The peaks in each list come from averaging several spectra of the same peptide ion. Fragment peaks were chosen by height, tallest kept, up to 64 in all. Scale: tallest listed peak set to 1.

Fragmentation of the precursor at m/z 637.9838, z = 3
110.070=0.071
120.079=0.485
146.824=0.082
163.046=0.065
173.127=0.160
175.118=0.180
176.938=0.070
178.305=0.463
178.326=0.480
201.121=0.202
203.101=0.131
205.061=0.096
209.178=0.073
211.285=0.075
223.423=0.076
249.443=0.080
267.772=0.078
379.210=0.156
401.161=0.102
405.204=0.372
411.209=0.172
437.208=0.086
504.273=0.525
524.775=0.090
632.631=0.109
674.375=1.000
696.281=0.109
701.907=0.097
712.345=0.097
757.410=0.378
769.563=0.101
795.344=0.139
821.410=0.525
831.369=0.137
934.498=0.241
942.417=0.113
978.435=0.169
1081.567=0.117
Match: VTTEN(deam)GEVFLM(ox)GLVTER
Estimated confidence: 99%
Theoretical neutral mass: 1910.9295 Da | Matched intensity: 67% | Cleavages seen: 8 of 16 | Protein: Outer membrane lipoprotein DolP (dolP, P64596) | Location: 149-165 | Species: Escherichia coli | Residues whose order the peaks leave open: V1-T2, T3-V8, G12-L13, T15-E16
Peak labels:
110.070=0.071 = unassigned
120.079=0.485 = immonium F
146.824=0.082 = unassigned
163.046=0.065 = unassigned
173.127=0.160 = a2
175.118=0.180 = y1
176.938=0.070 = unassigned
178.305=0.463 = unassigned
178.326=0.480 = unassigned
201.121=0.202 = b2
203.101=0.131 = int. TT
205.061=0.096 = int. M(ox)G
209.178=0.073 = unassigned
211.285=0.075 = unassigned
223.423=0.076 = unassigned
249.443=0.080 = unassigned
267.772=0.078 = unassigned
379.210=0.156 = y7-CH4SO(2+)
401.161=0.102 = int. N(deam)GEV
405.204=0.372 = y3
411.209=0.172 = y7(2+)
437.208=0.086 = unassigned
504.273=0.525 = y4
524.775=0.090 = unassigned
632.631=0.109 = unassigned
674.375=1.000 = y6
696.281=0.109 = unassigned
701.907=0.097 = unassigned
712.345=0.097 = unassigned
757.410=0.378 = y7-CH4SO
769.563=0.101 = unassigned
795.344=0.139 = unassigned
821.410=0.525 = y7
831.369=0.137 = b8
934.498=0.241 = y8
942.417=0.113 = unassigned
978.435=0.169 = b9
1081.567=0.117 = y9

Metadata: Taxonomy: Escherichia coli. Precursor fragmentation: HCD.